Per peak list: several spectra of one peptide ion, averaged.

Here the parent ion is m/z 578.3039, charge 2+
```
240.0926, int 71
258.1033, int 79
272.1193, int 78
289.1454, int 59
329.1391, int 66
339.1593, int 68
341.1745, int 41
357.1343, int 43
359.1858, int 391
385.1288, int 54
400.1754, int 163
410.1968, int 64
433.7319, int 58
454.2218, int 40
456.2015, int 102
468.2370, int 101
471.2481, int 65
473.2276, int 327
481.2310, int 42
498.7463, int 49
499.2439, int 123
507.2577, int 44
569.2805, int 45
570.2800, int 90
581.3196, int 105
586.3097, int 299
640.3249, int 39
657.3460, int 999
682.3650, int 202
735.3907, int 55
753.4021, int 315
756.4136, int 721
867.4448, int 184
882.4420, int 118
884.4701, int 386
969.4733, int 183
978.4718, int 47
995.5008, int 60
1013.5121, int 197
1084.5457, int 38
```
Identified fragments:
y3+: 359.1858
y4+: 473.2276
y5+: 586.3097
y6+: 657.3460
y7+: 756.4136
y8+: 884.4701
y9+: 1013.5121
y9++: 507.2577
y10+: 1084.5457
b3+: 272.1193
b4+: 400.1754
b5+: 499.2439
b6+: 570.2800
y3-H2O+: 341.1745
y4-NH3+: 456.2015
y6-NH3+: 640.3249
y8-NH3+: 867.4448
y8-H2O++: 433.7319
y9-H2O+: 995.5008
y9-NH3++: 498.7463
b5-H2O+: 481.2310
a5+: 471.2481
int. EQ-H2O: 240.0926
int. EQ: 258.1033
int. AEQ: 329.1391
Best match: AAEQVALNPDK - confident, 99%
Mods: none; Share of listed intensity explained: 76%; Bonds covered: 8 of 10

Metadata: The specimen is from Zea mays. Fragmentation mode: CID.